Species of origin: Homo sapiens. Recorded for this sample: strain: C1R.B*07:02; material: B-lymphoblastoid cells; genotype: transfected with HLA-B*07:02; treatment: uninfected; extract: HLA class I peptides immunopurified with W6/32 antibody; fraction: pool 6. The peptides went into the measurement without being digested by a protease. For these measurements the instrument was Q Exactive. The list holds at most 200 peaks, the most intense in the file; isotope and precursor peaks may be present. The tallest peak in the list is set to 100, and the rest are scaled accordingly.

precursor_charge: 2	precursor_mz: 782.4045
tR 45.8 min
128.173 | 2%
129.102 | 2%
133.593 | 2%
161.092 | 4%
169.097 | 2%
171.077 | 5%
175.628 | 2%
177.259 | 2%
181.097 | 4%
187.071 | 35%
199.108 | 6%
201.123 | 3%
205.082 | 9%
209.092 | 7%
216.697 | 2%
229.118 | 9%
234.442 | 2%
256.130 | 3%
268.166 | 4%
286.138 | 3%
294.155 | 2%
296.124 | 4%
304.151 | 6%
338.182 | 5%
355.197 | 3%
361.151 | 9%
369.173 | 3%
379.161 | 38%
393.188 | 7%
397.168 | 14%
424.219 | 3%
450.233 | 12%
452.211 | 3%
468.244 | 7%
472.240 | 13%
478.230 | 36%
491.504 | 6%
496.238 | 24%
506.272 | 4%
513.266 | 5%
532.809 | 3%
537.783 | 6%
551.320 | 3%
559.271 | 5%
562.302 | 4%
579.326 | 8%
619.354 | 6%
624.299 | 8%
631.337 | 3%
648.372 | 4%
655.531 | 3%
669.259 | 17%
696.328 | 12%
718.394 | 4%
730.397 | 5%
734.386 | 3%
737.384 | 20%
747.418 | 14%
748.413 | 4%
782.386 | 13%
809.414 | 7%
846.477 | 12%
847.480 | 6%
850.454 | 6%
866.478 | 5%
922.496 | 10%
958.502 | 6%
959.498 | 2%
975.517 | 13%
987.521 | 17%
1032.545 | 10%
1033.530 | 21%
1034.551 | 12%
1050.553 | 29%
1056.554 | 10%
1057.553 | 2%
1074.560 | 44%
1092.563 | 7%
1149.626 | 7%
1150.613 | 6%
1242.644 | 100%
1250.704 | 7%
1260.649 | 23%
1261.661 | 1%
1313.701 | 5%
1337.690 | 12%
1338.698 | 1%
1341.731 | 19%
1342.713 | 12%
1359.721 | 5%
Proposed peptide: EPSTVQILHSPAVEG [99%]
Mods: none
Monoisotopic mass: 1562.7940 Da
Mass error: +0.3 ppm
Explained intensity: 59%
Bond coverage: 10 of 14
Source protein: B-cell receptor CD22 (CD22, P20273)
Protein's organism: Homo sapiens
Order taken from the database: E1-P2, S3-T4, P11-A12, E14-G15
Annotated peaks: b12-H2O = 1242.644 | b10-H2O = 1074.560 | y2-H2O = 187.071 | y10 = 1050.553 | b5-H2O = 496.238 | b12 = 1260.649 | y10-NH3 = 1033.530 | b7-H2O = 737.384 | b9-H2O = 987.521 | b4-H2O = 397.168 | y5 = 472.240 | y13 = 1337.690 | y7 = 696.328 | y10-H2O = 1032.545 | y9 = 922.496 | y2 = 205.082 | int VE = 229.118 | b6-H2O = 624.299 | y11 = 1149.626 | int HSPA = 393.188 | b2-H2O = 209.092 | y8 = 809.414 | b10 = 1092.563 | b10-H2O 2+ = 537.783 | y3 = 304.151 | b8-H2O = 850.454 | a2 = 199.108 | b13 = 1359.721 | int LHS = 338.182 | int PSTVQ = 513.266 | y6 = 559.271 | b3-H2O = 296.124 | int PAV = 268.166 | int SPA = 256.130 | int SPAV = 355.197 | int TV = 201.123 | a3 = 286.138 | int PA = 169.097 | y13 isotope = 1338.698 | b12 isotope = 1261.661